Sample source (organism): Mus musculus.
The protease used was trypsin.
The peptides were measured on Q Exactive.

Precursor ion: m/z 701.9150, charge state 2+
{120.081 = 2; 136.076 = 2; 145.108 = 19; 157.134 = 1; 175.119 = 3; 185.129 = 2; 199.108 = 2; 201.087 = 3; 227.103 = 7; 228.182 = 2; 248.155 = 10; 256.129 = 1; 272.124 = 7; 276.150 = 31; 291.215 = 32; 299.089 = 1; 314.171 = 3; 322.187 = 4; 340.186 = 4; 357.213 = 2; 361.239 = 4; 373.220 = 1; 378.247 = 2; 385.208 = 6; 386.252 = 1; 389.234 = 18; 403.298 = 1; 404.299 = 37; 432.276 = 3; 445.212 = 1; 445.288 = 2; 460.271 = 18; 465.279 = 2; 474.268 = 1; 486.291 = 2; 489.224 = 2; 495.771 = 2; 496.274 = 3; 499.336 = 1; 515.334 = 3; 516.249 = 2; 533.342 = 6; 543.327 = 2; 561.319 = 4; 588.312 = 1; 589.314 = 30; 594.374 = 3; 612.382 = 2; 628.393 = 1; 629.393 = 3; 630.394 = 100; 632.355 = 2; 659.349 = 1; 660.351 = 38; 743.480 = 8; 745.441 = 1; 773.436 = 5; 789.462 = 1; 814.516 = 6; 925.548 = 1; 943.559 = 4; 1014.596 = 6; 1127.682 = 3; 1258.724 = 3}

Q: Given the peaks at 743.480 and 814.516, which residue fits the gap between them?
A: The separation is 71.036, consistent with alanine (A) at residue mass 71.037.

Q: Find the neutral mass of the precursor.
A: Take the m/z, subtract 1.00728, multiply what remains by 2, and you get 1401.815 Da.

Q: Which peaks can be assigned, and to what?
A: 291.22 [y1 +K[iTRAQ4plex]]; 404.30 [y2 +L]; 533.34 [y3 +E]; 630.39 [y4 +P]; 743.48 [y5 +I]; 814.52 [y6 +A]; 943.56 [y7 +E]; 1014.60 [y8 +A]; 1127.68 [y9 +I]; 276.15 [b1 +[iTRAQ4plex]-M]; 389.23 [b2 +I]; 460.27 [b3 +A]; 589.31 [b4 +E]; 660.35 [b5 +A]; 773.44 [b6 +I]; 515.33 [y3-H2O]; 612.38 [y4-H2O]; 925.55 [y7-H2O]; 248.16 [a1]; 361.24 [a2]; 432.28 [a3]; 561.32 [a4]; 632.36 [a5]; 745.44 [a6]; 157.13 [int IA-CO]; 185.13 [int IA]; 199.11 [int PE-CO]; 201.09 [int AE]; 227.10 [int PE]; 272.12 [int AEA]; 314.17 [int IAE]; 340.19 [int IPE]; 385.21 [int IAEA]; 145.11 [cleaved tag]

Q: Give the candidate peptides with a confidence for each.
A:
1. [iTRAQ4plex]-MIAEAIPELK[iTRAQ4plex] [0.99]

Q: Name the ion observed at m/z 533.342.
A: mz=533.342; ion=y3; description=the last 3 residues (ELK), charge 1+

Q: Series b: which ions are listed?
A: b1, b2, b3, b4, b5 and b6.